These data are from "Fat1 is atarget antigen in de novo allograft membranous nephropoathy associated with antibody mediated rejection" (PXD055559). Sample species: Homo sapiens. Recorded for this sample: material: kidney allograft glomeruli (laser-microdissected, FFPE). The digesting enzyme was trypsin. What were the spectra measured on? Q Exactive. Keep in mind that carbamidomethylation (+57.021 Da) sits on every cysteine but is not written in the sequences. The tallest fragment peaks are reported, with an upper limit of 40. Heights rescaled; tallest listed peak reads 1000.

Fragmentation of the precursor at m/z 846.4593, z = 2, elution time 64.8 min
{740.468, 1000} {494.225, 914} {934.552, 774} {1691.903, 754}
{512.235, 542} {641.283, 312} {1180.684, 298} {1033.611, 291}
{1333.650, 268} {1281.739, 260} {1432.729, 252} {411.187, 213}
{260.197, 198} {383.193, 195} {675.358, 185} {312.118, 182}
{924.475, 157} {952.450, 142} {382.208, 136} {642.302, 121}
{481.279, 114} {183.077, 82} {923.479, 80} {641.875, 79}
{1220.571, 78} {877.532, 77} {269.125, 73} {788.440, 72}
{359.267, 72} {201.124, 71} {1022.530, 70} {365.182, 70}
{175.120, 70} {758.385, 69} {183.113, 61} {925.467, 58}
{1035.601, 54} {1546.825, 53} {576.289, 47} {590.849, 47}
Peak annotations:
m/z 183.08: b2+
m/z 183.11: int. VT-H2O
m/z 201.12: int. VT
m/z 260.20: y2+
m/z 269.13: int. PGN
m/z 312.12: b3+
m/z 359.27: y3+
m/z 382.21: int. PGNL
m/z 383.19: a4+
m/z 411.19: b4+
m/z 481.28: int. PGNLV
m/z 494.23: b5-H2O+
m/z 512.24: b5+
m/z 590.85: y11++
m/z 641.28: b6-H2O+
m/z 740.47: y7+
m/z 758.39: b7+
m/z 877.53: y8+
m/z 934.55: y9+
m/z 952.45: b9+
m/z 1033.61: y10+
m/z 1180.68: y11+
m/z 1220.57: b12+
m/z 1281.74: y12+
m/z 1333.65: b13+
m/z 1432.73: b14+
Interpretation: (pyro)-QAEVTFVGHPGNLVIK (99%)
Modifications: cyclisation to pyroglutamate on the N-terminus
Precursor error: -0.1 ppm
Share of listed intensity explained: 78%
Backbone bonds with an ion: 11 of 15
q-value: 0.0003